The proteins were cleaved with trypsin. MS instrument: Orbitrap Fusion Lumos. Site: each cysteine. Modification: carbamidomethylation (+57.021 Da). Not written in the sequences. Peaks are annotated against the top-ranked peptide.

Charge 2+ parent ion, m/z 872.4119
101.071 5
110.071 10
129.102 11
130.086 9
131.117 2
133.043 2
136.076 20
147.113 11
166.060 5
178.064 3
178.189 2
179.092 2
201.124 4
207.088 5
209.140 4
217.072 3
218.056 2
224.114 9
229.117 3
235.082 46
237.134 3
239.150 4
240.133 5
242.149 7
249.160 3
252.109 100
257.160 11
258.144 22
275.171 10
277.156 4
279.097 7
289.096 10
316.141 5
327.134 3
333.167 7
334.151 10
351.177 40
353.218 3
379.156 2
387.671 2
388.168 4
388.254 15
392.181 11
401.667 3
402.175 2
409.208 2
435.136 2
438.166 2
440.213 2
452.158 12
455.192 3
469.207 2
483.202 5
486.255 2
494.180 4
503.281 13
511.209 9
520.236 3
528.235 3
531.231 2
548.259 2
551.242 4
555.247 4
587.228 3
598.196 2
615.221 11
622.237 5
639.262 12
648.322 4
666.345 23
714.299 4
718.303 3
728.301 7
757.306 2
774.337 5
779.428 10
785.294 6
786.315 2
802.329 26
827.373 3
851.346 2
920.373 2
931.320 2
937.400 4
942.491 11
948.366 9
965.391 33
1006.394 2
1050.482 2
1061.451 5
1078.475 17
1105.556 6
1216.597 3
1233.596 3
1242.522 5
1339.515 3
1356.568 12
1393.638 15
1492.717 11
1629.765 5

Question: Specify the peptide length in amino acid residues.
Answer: Residue count: 13.

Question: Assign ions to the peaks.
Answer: 147.113 y1, 275.171 y2, 388.254 y3, 503.281 y4, 666.345 y5, 779.428 y6, 942.491 y7, 1105.556 y8, 1393.638 y10, 1492.717 y11, 1629.765 y12, 252.109 b2, 351.177 b3, 511.209 b4, 639.262 b5, 802.329 b6, 401.667 b6²⁺, 965.391 b7, 483.202 b7²⁺, 1078.475 b8, 1356.568 b10, 129.102 y1-H2O, 130.086 y1-NH3, 257.160 y2-H2O, 258.144 y2-NH3, 486.255 y4-NH3, 1216.597 y9-NH3, 235.082 b2-NH3, 333.167 b3-H2O, 334.151 b3-NH3, 494.180 b4-NH3, 622.237 b5-NH3, 948.366 b7-NH3, 1061.451 b8-NH3, 531.231 b8-NH3²⁺, 224.114 a2, 774.337 a6, 937.400 a7, 1050.482 a8, 201.124 int DL-CO, 209.140 int HV-CO, 229.117 int DL, 237.134 int HV, 242.149 int LQ, 249.160 int YI-CO, 277.156 int YI, 279.097 int YD, 289.096 int CQ, 327.134 int YY, 392.181 int IYD, 452.158 int CQY, 455.192 int QYY, 520.236 int YDLQ, 555.247 int YIYD, 615.221 int CQYY, 101.071 Q immonium, 110.071 H immonium, 133.043 C(cam) immonium, 136.076 Y immonium

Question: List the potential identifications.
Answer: {"NHVCQYYIYDLQK": 0.99}

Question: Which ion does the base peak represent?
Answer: You are looking at b2 at m/z 252.109, which corresponds to the first 2 residues (NH), charge 1+.

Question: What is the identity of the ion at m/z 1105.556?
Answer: The identity of the m/z 1105.556 peak is y8: the last 8 residues (YYIYDLQK), charge 1+.